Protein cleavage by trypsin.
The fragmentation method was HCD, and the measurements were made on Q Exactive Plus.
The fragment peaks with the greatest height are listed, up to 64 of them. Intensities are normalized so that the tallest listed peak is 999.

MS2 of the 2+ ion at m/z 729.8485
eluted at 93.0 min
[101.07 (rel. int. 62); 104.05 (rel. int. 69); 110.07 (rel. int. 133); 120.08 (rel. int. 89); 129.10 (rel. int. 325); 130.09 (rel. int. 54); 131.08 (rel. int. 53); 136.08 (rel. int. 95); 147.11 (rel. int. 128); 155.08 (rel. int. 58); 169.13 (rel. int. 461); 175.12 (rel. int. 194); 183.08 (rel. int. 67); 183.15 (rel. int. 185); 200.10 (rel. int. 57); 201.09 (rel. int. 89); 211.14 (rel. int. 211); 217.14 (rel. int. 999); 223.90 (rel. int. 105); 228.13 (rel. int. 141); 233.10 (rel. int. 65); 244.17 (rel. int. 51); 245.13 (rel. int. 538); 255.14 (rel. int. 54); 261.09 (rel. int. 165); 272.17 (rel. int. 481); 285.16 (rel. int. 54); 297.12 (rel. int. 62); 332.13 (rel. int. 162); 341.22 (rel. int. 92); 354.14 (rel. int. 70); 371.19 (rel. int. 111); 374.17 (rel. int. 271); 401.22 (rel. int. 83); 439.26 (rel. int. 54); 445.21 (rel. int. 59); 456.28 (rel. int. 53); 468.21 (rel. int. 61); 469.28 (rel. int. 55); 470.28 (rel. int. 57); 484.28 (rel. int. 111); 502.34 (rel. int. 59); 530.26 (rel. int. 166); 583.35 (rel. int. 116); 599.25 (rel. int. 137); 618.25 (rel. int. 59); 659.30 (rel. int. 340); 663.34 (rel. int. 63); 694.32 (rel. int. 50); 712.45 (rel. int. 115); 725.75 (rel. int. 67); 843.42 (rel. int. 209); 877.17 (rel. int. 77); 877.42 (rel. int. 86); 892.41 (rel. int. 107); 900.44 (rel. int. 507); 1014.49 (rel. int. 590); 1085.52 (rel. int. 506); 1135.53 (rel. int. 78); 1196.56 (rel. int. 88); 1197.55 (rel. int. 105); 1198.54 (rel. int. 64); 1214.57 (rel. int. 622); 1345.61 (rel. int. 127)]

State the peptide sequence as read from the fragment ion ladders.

The precursor appears at m/z 729.8485 with charge 2+; its neutral mass is 1457.682 Da.

y ions in order from the C-terminus, measured from water plus a proton (19.018):
y1 175.12: +156.10 = R
y2 272.17: +97.05 = P
y3 401.22: +129.05 = E
y4 530.26: +129.04 = E
y5 659.30: +129.04 = E
y7 843.42: +184.12 = a gap (could be A + L/I, in either order)
y8 900.44: +57.02 = G
y9 1014.49: +114.05 = N
y10 1085.52: +71.03 = A
y11 1214.57: +129.05 = E
y12 1345.61: +131.04 = M
Delta mass, final y ion to intact peptide (MH+): 113.08 = L/I

b ladder, read from the N-terminal end, beginning with a proton (1.007):
b2 245.13: +244.12 = a gap (could be F + P, or L/I + M, in either order)
b3 374.17: +129.04 = E
b4 445.21: +71.04 = A

Combined: LMEANG{184.12}EEEPR. These steps give only the mass of each gap. L stands for leucine or isoleucine, which have the same mass.

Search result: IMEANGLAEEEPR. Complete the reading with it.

184.12 = LA (calculated 184.121)
Peptide mass: 1457.682 Da (calculated).

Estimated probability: 0.99
Annotated peaks:
- y1, 175.12
- y2, 272.17
- y3, 401.22
- y4, 530.26
- y5, 659.30
- y7, 843.42
- y8, 900.44
- y9, 1014.49
- y10, 1085.52
- y11, 1214.57
- y12, 1345.61
- b2, 245.13
- b3, 374.17
- b4, 445.21
- y2-NH3, 255.14
- y11-H2O, 1196.56
- b6-NH3, 599.25
- a2, 217.14
- internal-EA-H2O, 183.08
- internal-EA, 201.09
- internal-ME-CO, 233.10
- internal-ME, 261.09
- internal-NGL, 285.16
- internal-MEA, 332.13
- internal-GLAE, 371.19
- immonium M, 104.05
- y11-H2O isotope, 1197.55